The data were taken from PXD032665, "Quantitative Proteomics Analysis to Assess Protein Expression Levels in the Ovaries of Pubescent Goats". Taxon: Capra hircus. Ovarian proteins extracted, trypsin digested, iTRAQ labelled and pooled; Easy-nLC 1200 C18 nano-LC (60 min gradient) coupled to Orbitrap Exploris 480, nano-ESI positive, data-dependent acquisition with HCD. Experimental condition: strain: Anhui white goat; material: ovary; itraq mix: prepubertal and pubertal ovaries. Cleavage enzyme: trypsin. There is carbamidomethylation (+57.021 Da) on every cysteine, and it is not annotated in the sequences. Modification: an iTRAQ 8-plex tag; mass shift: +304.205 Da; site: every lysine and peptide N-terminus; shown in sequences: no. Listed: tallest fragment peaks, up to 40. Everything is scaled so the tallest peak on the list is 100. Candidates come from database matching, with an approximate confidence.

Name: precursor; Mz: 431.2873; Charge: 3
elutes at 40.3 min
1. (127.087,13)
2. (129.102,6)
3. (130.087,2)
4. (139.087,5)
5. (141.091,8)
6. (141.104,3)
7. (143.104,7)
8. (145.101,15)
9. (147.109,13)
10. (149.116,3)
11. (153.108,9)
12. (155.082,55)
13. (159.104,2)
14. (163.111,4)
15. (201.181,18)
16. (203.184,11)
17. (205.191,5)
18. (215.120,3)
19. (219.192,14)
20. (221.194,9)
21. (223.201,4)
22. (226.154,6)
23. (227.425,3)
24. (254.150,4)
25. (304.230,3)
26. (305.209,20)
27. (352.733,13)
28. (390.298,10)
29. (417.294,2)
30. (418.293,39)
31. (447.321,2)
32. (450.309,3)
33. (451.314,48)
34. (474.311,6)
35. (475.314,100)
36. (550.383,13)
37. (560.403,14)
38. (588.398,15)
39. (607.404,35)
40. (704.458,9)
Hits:
  IGIPGVK 0.99
Calculated monoisotopic mass: 1290.8485 Da
Precursor mass error: -6.5 ppm
Residues the ladder does not order: none
Ion assignments: 127.087 is internal PG-CO, 155.082 is internal PG, 254.150 is internal PGV, 305.209 is intact tag, 352.733 is y4++, 390.298 is a1+, 418.293 is b1+, 447.321 is a2+, 451.314 is y1+, 475.314 is b2+, 550.383 is y2+, 560.403 is a3+, 588.398 is b3+, 607.404 is y3+, 704.458 is y4+